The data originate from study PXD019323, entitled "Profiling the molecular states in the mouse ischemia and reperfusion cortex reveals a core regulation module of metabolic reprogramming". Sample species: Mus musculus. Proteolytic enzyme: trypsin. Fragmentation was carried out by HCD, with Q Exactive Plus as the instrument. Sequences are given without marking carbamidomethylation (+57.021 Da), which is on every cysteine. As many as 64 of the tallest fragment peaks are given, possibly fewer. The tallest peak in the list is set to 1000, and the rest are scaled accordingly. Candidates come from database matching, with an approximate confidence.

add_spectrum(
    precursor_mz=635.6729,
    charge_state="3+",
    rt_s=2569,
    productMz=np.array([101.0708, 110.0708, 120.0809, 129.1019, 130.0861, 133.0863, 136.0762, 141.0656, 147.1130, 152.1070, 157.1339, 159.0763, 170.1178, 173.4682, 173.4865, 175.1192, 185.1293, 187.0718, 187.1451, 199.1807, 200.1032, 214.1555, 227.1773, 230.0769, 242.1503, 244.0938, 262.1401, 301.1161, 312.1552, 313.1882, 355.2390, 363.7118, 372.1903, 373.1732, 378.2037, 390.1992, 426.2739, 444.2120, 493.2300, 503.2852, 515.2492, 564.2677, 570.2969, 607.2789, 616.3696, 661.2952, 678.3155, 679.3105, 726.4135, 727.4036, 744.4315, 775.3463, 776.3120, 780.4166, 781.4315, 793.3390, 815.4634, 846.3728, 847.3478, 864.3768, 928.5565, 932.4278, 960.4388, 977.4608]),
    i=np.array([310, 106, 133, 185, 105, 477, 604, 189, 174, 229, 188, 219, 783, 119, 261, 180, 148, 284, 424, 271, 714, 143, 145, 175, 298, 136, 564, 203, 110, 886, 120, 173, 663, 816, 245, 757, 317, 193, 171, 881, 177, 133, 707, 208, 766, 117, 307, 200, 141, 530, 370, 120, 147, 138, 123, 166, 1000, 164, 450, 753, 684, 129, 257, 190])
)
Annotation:
m/z 147.11: y1 +K
m/z 262.14: y2 +D
m/z 390.20: y3 +Q
m/z 503.29: y4 +I
m/z 616.37: y5 +L
m/z 744.43: y6 +Q
m/z 815.46: y7 +A
m/z 928.56: y8 +L
m/z 187.07: b2 +GE
m/z 564.27: b4 +YK[+86.0368]
m/z 793.34: b6 +DN
m/z 864.38: b7 +A
m/z 977.46: b8 +L
m/z 129.10: y1-H2O
m/z 130.09: y1-NH3
m/z 372.19: y3-H2O
m/z 373.17: y3-NH3
m/z 726.41: y6-H2O
m/z 727.40: y6-NH3
m/z 363.71: y6-H2O++
m/z 776.31: b6-NH3
m/z 846.37: b7-H2O
m/z 847.35: b7-NH3
m/z 960.44: b8-NH3
m/z 159.08: a2
m/z 157.13: internal AL-CO
m/z 185.13: internal AL
m/z 199.18: internal LL-CO
m/z 200.10: internal AQ
m/z 214.16: internal QL-CO
m/z 227.18: internal LL
m/z 230.08: internal DN
m/z 242.15: internal QL
m/z 244.09: internal QD
m/z 301.12: internal DNA
m/z 313.19: internal LAQ
m/z 378.20: internal YK[+86.0368]
m/z 426.27: internal LLAQ
m/z 444.21: internal K[+86.0368]DN
m/z 493.23: internal YK[+86.0368]D
m/z 515.25: internal K[+86.0368]DNA
m/z 101.07: imm(Q)
m/z 136.08: imm(Y)
Suggested sequence: GEYK[+86.0368]DNALLAQLIQDK (prob. 0.90)
PTMs: hydroxyisobutyrylation on K4
Theoretical neutral mass: 1903.9891 Da
Error: +4.1 ppm
From protein: Syntaxin-binding protein 1 (Stxbp1, O08599)
Species: Mus musculus
Observed mass: 1903.997 Da
Stretches of unproven order: G1-E2, Y3-K4, D5-N6